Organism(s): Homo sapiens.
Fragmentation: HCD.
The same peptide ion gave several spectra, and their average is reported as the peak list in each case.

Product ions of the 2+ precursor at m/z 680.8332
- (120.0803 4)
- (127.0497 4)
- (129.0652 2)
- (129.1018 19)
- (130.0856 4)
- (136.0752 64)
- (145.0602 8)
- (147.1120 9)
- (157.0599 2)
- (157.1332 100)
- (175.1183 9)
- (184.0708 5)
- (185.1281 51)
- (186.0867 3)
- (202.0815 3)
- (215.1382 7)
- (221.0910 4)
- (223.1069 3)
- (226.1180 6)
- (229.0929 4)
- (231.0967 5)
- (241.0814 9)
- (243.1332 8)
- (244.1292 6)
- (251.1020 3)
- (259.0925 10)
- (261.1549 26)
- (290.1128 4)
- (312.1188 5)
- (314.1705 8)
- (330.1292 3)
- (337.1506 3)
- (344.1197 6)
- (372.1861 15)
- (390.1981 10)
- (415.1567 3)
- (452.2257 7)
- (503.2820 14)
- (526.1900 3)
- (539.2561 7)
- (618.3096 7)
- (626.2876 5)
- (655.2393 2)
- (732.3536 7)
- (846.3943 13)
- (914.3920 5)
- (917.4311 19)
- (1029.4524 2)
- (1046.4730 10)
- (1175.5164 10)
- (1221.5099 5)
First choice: ALEEANTELENK
P(correct): 99%
PTMs: none; Formula: C56H93N15O24
Peak assignments:
129.1018,y1-H2O
130.0856,y1-NH3
147.1120,y1
157.1332,a2
185.1281,b2
186.0867,internal-AN
215.1382,internal-LE-CO
231.0967,internal-TE
241.0814,internal-EE-H2O
243.1332,internal-LE
244.1292,y2-NH3
259.0925,internal-EE
261.1549,y2
312.1188,internal-EEA-H2O
314.1705,b3
330.1292,internal-EEA
372.1861,y3-H2O
390.1981,y3
503.2820,y4